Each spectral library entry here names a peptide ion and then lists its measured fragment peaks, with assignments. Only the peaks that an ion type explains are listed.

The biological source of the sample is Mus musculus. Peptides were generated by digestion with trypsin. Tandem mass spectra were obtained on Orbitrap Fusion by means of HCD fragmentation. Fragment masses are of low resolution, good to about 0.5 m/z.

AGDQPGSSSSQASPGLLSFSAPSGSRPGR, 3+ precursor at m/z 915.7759
129.0	4	b2
244.1	22	b3
372.1	8	b4
407.1	6	y8^2+
603.3	4	y12^2+
660.0	3	y13^2+
786.3	11	y25-18^3+
792.4	77	y25^3+
837.1	11	y17^2+
872.6	13	y18^2+
936.7	9	y19^2+
980.2	15	y20^2+
1023.7	24	y21^2+
1067.2	25	y22^2+
1110.8	12	y23^2+
1139.3	26	y24^2+
1178.8	9	y25-18^2+
1187.8	100	y25^2+
Confidence: 0.99

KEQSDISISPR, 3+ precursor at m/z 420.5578
175.1	22	y1
240.1	9	b2-18
255.1	13	y2-17
258.1	15	b2
272.1	26	y2
359.1	83	y3
360.2	15	y3 M+1
472.3	56	y4
559.3	100	y5
560.3	33	y5 M+1
588.2	76	b5
589.3	36	b5 M+1
672.4	5	y6
684.4	6	b6-17
701.4	25	b6
702.3	7	b6 M+1
788.4	10	b7
Confidence: 0.99